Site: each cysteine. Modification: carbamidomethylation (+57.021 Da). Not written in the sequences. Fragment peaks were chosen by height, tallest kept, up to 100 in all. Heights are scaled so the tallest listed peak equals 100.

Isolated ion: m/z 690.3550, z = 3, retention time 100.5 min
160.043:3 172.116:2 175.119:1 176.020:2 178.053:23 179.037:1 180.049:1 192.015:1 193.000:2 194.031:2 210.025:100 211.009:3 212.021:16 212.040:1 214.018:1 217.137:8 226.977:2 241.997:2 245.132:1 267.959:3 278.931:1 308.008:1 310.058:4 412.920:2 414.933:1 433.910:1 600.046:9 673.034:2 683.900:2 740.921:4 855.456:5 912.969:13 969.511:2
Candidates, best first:
1. MLDGGDNPLRVQIGSNNIR | 90%
Chemical formula: C85H145N29O29S; Precursor mass error: -2.5 ppm; Matched intensity: 17%; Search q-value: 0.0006; Protein's organism: Escherichia coli; Residues the ladder does not order: G4-D6, P8-I18
Peak annotations:
175.119 → y1
217.137 → a2
245.132 → b2
683.900 → y12 2+
740.921 → y13 2+
855.456 → y16 2+
912.969 → y17 2+
969.511 → y18 2+

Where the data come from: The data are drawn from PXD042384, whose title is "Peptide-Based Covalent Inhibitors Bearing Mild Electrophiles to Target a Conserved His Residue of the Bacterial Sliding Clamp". The sample was taken from Escherichia coli. Peptide-based targeted covalent inhibitors carrying mild electrophiles were designed to bind His175 of the Escherichia coli sliding clamp. Pull-down proteomics was used to test whether the chloroacetamide-based inhibitor engages the sliding clamp selectively in bacterial lysate. Digestion enzyme: trypsin. Data were collected on Q Exactive.